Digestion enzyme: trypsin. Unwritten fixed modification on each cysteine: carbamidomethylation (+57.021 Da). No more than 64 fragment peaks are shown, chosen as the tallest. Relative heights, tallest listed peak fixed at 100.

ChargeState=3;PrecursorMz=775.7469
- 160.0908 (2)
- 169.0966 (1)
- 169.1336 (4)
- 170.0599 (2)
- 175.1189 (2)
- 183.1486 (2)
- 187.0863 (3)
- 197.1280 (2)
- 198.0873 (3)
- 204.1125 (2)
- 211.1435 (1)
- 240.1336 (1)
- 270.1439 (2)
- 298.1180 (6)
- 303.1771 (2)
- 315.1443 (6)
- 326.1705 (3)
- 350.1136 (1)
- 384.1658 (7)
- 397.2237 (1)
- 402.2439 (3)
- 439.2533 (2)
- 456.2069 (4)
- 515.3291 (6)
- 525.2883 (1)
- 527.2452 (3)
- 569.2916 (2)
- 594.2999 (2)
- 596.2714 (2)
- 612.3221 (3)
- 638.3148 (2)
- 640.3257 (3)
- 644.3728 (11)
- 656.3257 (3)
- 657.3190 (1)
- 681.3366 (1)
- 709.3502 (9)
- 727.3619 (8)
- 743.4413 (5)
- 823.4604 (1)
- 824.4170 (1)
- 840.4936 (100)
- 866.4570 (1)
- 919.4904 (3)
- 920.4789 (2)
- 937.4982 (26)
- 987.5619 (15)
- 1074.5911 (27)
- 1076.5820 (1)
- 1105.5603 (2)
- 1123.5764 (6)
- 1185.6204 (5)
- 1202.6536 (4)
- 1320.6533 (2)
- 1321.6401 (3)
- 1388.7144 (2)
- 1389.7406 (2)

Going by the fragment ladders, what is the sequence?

Given a precursor m/z of 775.7469 and a charge of 3+, the neutral mass equals 2324.219 Da.

Here is the y series, read from the C-terminus and starting from water plus a proton (19.018):
y1 175.1189: +156.1011 = R
y2 303.1771: +128.0582 = Q
y3 402.2439: +99.0668 = V
y4 515.3291: +113.0852 = L/I
y5 644.3728: +129.0437 = E
y6 743.4413: +99.0685 = V
y7 840.4936: +97.0523 = P
y8 987.5619: +147.0683 = F
y9 1074.5911: +87.0292 = S
y10 1202.6536: +128.0625 = Q
Going from the last y ion to the whole peptide (MH+): 1122.57 = residues left unassigned

b series, read from the N-terminus, beginning at a proton (1.007):
b2 169.0966: +168.0893 = a gap that fits A + P (order open)
b3 240.1336: +71.0370 = A
b? 527.2452: +287.1116 = a gap that fits T + W (order open)
b? 640.3257: +113.0805 = L/I
b? 727.3619: +87.0362 = S
b? 824.4170: +97.0551 = P
b? 937.4982: +113.0812 = L/I
b? 1123.5764: +186.0782 = W

These steps get as far as [168.0893 Da]A[287.1116 Da]LSPLWQSFPVELVQR, leaving the gaps open. Read L as L or I.

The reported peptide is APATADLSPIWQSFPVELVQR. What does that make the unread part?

168.0893 = AP (calculated 168.090)
287.1116 = TAD (calculated 287.112)
Total: 2324.216 Da calculated, 2324.219 Da from the precursor.

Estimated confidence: almost certain
Peaks accounted for: b2 (169.0966), int(PV-CO) (169.1336), y1 (175.1189), int(PI-CO) (183.1486), int(PV) (197.1280), int(PI) (211.1435), b3 (240.1336), int(PAT) (270.1439), y2 (303.1771), int(WQ) (315.1443), int(PVE) (326.1705), int(PIW) (397.2237), y3 (402.2439), int(PVEL) (439.2533), int(PATAD) (456.2069), y4 (515.3291), b6 (527.2452), int(PATADL) (569.2916), b7 (640.3257), y5 (644.3728), b8-H2O (709.3502), b8 (727.3619), y6 (743.4413), y7-NH3 (823.4604), b9 (824.4170), y7 (840.4936), b10-H2O (919.4904), b10 (937.4982), y8 (987.5619), y9 (1074.5911), b11-H2O (1105.5603), b11 (1123.5764), y10-NH3 (1185.6204), y10 (1202.6536), b13-H2O (1320.6533), b13-NH3 (1321.6401)